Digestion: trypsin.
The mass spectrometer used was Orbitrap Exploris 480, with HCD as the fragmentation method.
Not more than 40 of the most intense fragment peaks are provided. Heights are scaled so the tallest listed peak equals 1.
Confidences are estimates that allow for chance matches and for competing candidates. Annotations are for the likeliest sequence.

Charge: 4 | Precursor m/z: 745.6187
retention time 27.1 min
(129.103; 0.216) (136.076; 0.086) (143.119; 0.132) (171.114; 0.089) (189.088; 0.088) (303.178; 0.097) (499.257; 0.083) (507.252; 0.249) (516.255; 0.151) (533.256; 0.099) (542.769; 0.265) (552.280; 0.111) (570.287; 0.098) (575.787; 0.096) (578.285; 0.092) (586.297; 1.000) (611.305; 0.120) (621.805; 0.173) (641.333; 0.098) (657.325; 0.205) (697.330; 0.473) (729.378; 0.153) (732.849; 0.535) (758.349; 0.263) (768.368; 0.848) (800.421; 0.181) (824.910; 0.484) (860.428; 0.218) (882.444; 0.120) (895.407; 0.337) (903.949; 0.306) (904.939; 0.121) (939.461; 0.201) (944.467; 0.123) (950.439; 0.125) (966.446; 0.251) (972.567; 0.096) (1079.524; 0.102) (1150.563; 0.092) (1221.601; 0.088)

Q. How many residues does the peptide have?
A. 33 residues.

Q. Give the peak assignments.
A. 303.18 y3, 586.30 y6, 758.35 y8, 895.41 y9, 966.45 y10, 1079.52 y11, 1150.56 y12, 575.79 y12^2, 1221.60 y13, 611.31 y13^2, 697.33 y15^2, 732.85 y16^2, 768.37 y17^2, 824.91 y18^2, 860.43 y19^2, 903.95 y20^2, 939.46 y21^2, 189.09 b2, 533.26 b5, 729.38 b7, 800.42 b8, 944.47 b10, 516.26 b11^2, 507.25 b11-18^2, 542.77 b12-18^2, 578.29 b13-18^2, 621.81 b14-18^2, 657.33 b15-18^2, 143.12 VA-28 internal, 171.11 VA internal, 499.26 PVASGS internal

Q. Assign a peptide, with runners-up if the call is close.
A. TSSKEPVASGSAASAIAAGDAALAHGDPGEAGR
Estimated confidence: 99%

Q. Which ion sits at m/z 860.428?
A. Ion: y19^2. m/z: 860.428. Corresponds to the last 19 residues (AIAAGDAALAHGDPGEAGR), charge 2+.

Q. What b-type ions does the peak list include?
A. b2, b5, b7, b8, b10 and b11.